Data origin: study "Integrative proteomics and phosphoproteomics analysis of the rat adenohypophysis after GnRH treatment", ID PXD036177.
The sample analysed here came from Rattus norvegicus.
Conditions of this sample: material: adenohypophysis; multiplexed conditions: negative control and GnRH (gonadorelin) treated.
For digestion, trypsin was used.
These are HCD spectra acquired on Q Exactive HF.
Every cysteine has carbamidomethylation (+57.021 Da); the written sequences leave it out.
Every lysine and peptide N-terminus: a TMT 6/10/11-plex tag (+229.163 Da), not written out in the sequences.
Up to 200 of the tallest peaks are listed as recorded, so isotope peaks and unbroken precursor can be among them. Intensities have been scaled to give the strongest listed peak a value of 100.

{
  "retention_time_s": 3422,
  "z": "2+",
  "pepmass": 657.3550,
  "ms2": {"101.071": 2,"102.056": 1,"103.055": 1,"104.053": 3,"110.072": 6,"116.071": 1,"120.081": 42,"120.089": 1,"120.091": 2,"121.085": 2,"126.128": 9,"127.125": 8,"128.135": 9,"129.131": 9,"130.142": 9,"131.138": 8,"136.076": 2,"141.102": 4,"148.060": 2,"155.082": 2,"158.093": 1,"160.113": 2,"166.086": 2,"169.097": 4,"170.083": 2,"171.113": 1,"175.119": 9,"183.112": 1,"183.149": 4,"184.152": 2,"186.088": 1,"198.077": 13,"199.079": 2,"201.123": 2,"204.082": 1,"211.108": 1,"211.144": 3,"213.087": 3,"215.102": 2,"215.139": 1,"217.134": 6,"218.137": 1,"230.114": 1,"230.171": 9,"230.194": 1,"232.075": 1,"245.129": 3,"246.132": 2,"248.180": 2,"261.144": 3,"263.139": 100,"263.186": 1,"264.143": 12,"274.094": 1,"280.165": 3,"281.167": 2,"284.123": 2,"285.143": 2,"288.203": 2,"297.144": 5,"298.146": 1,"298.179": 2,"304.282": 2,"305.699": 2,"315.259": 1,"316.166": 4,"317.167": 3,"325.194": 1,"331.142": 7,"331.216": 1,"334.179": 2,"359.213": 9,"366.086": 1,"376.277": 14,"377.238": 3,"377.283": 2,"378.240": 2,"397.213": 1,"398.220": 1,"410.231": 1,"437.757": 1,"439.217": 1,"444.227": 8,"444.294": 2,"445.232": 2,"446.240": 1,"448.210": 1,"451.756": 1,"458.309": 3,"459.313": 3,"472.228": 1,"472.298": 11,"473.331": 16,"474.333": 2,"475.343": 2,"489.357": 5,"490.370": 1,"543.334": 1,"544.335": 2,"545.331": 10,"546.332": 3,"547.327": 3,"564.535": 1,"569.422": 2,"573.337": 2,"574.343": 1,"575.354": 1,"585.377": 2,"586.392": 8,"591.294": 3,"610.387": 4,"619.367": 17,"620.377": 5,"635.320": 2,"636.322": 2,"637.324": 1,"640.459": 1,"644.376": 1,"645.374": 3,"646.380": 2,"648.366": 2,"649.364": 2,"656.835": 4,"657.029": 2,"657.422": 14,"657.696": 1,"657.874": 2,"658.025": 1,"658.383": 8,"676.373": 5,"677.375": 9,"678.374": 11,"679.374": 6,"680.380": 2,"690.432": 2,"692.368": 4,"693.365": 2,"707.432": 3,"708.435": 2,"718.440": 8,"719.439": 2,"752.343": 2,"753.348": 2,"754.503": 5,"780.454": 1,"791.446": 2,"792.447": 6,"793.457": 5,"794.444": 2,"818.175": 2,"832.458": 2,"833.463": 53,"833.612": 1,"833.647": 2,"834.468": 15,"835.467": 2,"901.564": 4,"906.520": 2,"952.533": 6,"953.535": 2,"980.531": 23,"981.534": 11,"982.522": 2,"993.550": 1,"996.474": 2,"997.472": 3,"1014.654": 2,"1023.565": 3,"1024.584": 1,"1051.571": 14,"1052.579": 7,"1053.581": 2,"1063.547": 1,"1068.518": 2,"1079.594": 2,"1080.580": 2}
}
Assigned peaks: 102.056 immonium E, 120.081 immonium F, 121.085 immonium F isotope, 126.128 reporter, 127.125 reporter, 128.135 reporter, 129.131 reporter, 130.142 reporter, 131.138 reporter, 141.102 int. AP-CO, 166.086 y1, 169.097 int. AP, 215.102 int. VD, 230.171 tag ion, 245.129 y2-H2O, 263.139 y2, 264.143 y2 isotope, 316.166 y3-H2O, 331.216 a1, 334.179 y3, 359.213 b1, 472.298 b2, 619.367 b3, 718.440 b4, 719.439 b4 isotope, 833.463 b5, 834.468 b5 isotope, 835.467 b5 2nd isotope, 952.533 a6, 953.535 a6 isotope, 980.531 b6, 981.534 b6 isotope, 1051.571 b7, 1052.579 b7 isotope, 1053.581 b7 2nd isotope
Proposed sequence: EIFVDFAPF, 99%
Modified residues: only the fixed ones | Chemical formula: C63[13C]4H93N10[15N]O16 | Mass error: +3.7 ppm | Share of listed intensity explained: 51% | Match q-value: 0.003 | Precursor neutral mass: 1312.695 Da | Peptide ends: one end was not made by the enzyme | Order taken from the database: none